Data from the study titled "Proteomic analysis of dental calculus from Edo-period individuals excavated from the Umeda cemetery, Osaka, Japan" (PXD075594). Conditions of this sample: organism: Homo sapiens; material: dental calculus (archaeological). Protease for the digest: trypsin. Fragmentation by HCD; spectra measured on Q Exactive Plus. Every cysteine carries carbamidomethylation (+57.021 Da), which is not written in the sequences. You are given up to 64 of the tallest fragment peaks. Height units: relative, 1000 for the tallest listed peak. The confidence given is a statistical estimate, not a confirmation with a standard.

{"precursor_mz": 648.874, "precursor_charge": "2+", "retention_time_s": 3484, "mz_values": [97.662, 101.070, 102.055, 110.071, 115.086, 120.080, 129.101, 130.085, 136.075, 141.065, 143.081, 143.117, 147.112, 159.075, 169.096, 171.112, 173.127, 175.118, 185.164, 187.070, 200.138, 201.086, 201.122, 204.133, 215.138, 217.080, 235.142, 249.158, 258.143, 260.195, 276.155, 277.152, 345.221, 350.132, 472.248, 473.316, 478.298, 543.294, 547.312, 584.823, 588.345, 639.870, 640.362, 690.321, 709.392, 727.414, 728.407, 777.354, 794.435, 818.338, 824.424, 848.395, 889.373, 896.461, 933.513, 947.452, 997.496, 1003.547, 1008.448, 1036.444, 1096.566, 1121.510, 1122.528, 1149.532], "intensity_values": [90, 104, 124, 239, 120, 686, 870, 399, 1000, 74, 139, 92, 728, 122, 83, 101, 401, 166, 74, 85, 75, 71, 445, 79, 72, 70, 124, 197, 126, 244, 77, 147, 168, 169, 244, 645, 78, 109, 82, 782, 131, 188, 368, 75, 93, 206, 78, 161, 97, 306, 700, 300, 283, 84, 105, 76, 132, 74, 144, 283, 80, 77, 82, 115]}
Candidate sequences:
- LYYLRDLRGK	0.70
Precursor neutral mass: 1295.733 Da
Annotation: 129.101 is y1-18; 130.085 is y1-17; 136.075 is imm. Y; 147.112 is y1; 204.133 is y2; 249.158 is a2; 277.152 is b2; 473.316 is y4; 547.312 is b8^2; 588.345 is y5; 639.870 is precursor-18^2; 640.362 is precursor-17^2; 709.392 is b5; 727.414 is y6-17; 824.424 is b6; 1003.547 is y8-17